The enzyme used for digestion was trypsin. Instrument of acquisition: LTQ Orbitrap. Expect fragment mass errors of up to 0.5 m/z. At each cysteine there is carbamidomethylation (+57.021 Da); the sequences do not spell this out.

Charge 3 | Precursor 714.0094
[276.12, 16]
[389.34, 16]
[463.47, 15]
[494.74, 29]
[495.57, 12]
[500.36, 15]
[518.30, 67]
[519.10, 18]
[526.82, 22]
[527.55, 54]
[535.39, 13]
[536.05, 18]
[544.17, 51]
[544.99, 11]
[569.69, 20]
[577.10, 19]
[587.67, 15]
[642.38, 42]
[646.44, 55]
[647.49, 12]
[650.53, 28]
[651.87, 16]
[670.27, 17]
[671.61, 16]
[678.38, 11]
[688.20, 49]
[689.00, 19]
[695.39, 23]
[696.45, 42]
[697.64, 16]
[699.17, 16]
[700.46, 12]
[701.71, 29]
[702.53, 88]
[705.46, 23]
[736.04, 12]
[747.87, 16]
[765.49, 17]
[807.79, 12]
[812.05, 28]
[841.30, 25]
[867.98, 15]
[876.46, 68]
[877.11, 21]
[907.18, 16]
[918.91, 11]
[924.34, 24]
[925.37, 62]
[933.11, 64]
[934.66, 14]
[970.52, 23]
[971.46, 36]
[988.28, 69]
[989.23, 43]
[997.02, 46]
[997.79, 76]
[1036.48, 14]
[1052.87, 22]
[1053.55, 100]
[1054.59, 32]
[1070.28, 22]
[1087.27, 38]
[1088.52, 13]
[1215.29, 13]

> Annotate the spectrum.
765.49 is y6, 925.37 is y7, 1053.55 is y8, 527.55 is y8^2+, 577.10 is y9^2+, 650.53 is y10^2+, 867.98 is y14^2+, 670.27 is b5, 841.30 is b7, 988.28 is b8, 494.74 is b8^2+, 1087.27 is b9, 544.17 is b9^2+, 1215.29 is b10, 688.20 is b11^2+, 535.39 is b9-H2O^2+, 736.04 is y12^2+ or b12-H2O^2+, 989.23 is b8 isotope, 1054.59 is y8 isotope

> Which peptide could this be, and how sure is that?
QNYYTGNFVQCLQEIEK(+6.02)
Confidence: secure, 99%

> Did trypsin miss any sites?
None.